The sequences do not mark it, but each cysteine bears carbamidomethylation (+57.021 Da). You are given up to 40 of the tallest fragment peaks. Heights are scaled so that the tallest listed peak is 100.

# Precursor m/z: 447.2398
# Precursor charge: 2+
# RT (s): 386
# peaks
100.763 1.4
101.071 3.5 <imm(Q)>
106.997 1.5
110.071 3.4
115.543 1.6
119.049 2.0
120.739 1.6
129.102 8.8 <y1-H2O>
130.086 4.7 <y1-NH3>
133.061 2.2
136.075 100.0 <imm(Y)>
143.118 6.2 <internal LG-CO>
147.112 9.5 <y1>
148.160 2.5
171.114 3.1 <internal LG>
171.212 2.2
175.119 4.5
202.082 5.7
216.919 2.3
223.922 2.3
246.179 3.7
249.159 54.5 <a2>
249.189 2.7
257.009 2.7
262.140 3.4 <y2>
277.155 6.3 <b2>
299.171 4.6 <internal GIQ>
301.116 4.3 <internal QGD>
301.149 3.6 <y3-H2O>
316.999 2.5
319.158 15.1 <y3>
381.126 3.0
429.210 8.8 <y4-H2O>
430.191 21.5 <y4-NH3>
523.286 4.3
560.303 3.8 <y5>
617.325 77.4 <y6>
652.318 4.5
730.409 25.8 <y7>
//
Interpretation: YLGIQGDK (very strong, 99%)
Modifications: none
Molecular formula: C40H64N10O13
Theoretical neutral mass: 892.4654 Da
Explained intensity: 87%
Backbone bonds with an ion: 6 of 7
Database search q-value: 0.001

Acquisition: Digest: trypsin. Source instrument: Orbitrap Fusion Lumos.